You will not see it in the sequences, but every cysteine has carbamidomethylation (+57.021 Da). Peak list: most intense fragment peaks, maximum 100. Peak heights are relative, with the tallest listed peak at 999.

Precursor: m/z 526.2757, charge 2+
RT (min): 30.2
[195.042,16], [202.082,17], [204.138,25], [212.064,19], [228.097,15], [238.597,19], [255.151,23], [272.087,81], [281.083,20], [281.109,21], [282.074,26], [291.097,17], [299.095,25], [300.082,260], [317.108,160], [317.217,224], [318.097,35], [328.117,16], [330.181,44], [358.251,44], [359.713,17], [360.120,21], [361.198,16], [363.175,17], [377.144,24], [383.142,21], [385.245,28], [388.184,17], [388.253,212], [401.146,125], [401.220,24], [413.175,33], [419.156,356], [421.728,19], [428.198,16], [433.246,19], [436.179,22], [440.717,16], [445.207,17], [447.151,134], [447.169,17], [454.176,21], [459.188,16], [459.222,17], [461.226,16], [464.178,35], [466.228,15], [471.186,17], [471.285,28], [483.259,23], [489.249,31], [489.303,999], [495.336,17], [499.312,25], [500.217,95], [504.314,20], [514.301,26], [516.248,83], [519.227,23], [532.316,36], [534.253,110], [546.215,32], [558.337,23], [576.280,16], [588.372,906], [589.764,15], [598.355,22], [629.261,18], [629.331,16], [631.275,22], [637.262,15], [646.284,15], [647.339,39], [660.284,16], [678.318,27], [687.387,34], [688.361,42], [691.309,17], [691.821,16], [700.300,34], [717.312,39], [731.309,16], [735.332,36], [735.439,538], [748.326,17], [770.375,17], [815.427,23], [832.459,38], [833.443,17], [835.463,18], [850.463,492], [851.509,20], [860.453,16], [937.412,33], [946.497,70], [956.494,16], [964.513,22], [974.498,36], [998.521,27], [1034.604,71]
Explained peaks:
* 204.138 = y2 +GK
* 317.217 = y3 +L
* 388.253 = y4 +A
* 489.303 = y5 +T
* 588.372 = y6 +V
* 735.439 = y7 +F
* 850.463 = y8 +D
* 964.513 = y9 +N
* 202.082 = b2 +SN
* 317.108 = b3 +D
* 464.178 = b4 +F
* 735.332 = b7 +VTA
* 471.285 = y5-H2O
* 359.713 = y7-NH3^2+
* 832.459 = y8-H2O
* 833.443 = y8-NH3
* 946.497 = y9-H2O
* 299.095 = b3-H2O
* 300.082 = b3-NH3
* 447.151 = b4-NH3
* 546.215 = b5-NH3
* 646.284 = b6-H2O
* 717.312 = b7-H2O
* 377.144 = internal-NDF
* 385.245 = internal-VTAL
Putative peptide: SNDFVTALGK (confidence 99%)
Formula: C46H74N12O16
Theoretical neutral mass: 1050.5346 Da
Precursor mass error: +2.2 ppm
Share of listed intensity explained: 64%
Cleavages seen: 8 of 9
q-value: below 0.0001
Neutral mass: 1050.537 Da

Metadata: Organism(s): Brucella abortus. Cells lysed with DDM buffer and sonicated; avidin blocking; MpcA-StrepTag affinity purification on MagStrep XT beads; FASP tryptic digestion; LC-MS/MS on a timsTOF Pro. The sample: material: cell lysate; extract: Strep-tag affinity pull-down of MpcA (MagStrep XT beads). Protein cleavage by trypsin. Spectrometer: timsTOF Pro.